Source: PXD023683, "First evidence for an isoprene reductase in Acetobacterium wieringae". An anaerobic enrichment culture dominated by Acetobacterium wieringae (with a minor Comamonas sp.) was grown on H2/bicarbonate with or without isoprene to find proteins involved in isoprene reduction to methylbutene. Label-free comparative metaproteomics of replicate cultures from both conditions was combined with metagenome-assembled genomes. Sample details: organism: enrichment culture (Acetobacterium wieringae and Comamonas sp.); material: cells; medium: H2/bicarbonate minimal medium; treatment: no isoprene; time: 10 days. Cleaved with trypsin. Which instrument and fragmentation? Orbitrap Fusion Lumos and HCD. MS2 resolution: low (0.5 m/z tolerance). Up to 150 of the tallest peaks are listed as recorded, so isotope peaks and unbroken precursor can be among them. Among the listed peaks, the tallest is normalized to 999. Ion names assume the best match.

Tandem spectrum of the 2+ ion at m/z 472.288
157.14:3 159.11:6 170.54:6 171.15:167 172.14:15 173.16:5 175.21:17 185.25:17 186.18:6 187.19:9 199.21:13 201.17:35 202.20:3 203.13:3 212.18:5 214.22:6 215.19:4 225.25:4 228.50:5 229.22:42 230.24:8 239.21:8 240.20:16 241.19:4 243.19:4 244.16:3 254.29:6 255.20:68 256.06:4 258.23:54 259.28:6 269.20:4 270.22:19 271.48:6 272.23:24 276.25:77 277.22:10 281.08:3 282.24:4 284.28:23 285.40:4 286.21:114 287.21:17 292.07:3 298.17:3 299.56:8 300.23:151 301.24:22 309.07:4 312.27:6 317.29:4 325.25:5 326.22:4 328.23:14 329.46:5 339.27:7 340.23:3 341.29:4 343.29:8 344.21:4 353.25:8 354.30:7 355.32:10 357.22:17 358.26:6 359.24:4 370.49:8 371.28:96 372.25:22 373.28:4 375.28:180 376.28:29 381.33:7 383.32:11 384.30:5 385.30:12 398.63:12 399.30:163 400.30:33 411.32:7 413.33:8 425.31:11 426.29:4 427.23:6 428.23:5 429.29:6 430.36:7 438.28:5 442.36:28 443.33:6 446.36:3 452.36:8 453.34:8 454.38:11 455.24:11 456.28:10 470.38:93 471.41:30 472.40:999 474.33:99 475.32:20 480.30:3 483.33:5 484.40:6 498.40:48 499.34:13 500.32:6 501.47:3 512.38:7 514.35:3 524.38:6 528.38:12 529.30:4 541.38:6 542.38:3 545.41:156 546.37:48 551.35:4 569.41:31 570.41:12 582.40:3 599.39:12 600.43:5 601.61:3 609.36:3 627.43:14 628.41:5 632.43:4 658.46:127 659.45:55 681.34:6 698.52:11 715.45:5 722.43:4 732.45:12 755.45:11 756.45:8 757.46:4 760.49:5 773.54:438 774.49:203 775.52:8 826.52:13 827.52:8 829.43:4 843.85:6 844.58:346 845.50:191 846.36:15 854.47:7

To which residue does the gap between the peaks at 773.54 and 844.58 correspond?
The separation is 71.04, consistent with alanine (A) at residue mass 71.04.

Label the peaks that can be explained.
175.21 y1 +R | 276.25 y2 +T | 545.41 y4 +LR | 658.46 y5 +L | 773.54 y6 +D | 844.58 y7 +A | 171.15 b2 +VA | 286.21 b3 +D | 399.30 b4 +L | 528.38 y4-NH3 | 755.45 y6-H2O | 826.52 y7-H2O | 371.28 a4 | 400.30 b4 M+1 | 529.30 y4-NH3 M+1 | 546.37 y4 M+1 | 659.45 y5 M+1 | 774.49 y6 M+1 | 827.52 y7-H2O M+1 | 845.50 y7 M+1

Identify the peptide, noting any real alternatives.
VADLLRTR (99%)

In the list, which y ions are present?
y1, y2, y4, y5, y6 and y7.

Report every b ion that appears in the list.
b2, b3 and b4.

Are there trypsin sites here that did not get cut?
1, after R6.

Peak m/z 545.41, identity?
The ion y4 accounts for m/z 545.41: the last 4 residues (LRTR), charge 1+.